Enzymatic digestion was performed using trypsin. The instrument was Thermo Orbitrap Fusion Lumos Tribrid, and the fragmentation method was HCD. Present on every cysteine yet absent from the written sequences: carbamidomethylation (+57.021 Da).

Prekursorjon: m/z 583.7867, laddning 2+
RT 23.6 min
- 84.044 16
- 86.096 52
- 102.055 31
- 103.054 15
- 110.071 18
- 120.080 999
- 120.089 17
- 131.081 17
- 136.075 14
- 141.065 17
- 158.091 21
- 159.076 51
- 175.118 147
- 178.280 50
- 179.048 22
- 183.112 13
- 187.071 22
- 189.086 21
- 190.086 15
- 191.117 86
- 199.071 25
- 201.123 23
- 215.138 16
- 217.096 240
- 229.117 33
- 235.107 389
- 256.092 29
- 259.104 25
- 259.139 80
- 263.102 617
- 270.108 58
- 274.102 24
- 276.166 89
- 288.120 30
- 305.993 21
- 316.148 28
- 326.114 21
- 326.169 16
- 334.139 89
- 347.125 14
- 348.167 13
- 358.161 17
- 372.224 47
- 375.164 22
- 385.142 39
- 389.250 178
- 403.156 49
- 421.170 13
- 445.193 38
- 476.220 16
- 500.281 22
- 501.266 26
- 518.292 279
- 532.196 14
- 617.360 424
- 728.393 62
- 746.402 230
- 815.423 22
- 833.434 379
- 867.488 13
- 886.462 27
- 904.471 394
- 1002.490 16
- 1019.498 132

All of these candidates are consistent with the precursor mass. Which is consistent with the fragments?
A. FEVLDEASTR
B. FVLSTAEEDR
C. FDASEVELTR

C

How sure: confident, 99%
Marked peaks: 175.12: y1; 276.17: y2; 389.25: y3; 518.29: y4; 617.36: y5; 746.40: y6; 833.43: y7; 904.47: y8; 1019.50: y9; 263.10: b2; 334.14: b3; 421.17: b4; 158.09: y1-NH3; 259.14: y2-NH3; 372.22: y3-NH3; 500.28: y4-H2O; 501.27: y4-NH3; 728.39: y6-H2O; 815.42: y7-H2O; 886.46: y8-H2O; 403.16: b4-H2O; 235.11: a2; 131.08: int. AS-CO; 141.07: int. AS-H2O; 159.08: int. AS; 187.07: int. DA; 201.12: int. EV-CO; 215.14: int. LT; 229.12: int. EV; 256.09: int. DAS-H2O; 270.11: int. ASE-H2O; 274.10: int. DAS; 288.12: int. ASE; 316.15: int. SEV; 358.16: int. EVE; 445.19: int. SEVE; 84.04: immonium E-H2O; 86.10: immonium L/I; 102.06: immonium E; 120.08: immonium F